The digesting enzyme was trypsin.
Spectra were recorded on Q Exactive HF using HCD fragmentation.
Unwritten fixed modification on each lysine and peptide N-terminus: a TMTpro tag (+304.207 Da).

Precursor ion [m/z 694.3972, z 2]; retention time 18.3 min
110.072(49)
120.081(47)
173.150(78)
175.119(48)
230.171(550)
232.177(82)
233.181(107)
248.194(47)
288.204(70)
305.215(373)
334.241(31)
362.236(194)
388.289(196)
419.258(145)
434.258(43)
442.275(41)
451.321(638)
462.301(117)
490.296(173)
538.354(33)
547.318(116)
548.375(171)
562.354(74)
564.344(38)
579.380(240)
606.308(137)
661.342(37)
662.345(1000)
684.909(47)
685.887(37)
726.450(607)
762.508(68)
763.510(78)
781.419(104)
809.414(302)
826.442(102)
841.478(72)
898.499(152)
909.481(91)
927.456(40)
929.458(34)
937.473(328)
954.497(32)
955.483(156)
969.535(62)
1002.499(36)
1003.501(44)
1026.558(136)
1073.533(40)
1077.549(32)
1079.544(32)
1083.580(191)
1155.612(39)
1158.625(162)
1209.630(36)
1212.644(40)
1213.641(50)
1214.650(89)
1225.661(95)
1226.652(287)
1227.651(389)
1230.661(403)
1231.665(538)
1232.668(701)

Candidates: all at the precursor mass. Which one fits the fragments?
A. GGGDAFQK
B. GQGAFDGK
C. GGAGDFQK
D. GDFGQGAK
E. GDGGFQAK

C
Looking at matched b and y ions, we get 10 for A, 8 for B, 14 for C, 6 for D and 4 for E.

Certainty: 0.99
Fragment matches:
120.081  F immonium
305.215  tag ion
334.241  a1
362.236  b1
419.258  b2
451.321  y1
462.301  a3
490.296  b3
547.318  b4
562.354  y2-17
579.380  y2
662.345  b5
685.887  p-17^2
726.450  y3
781.419  a6
809.414  b6
841.478  y4
898.499  y5
909.481  a7
937.473  b7
969.535  y6
1026.558  y7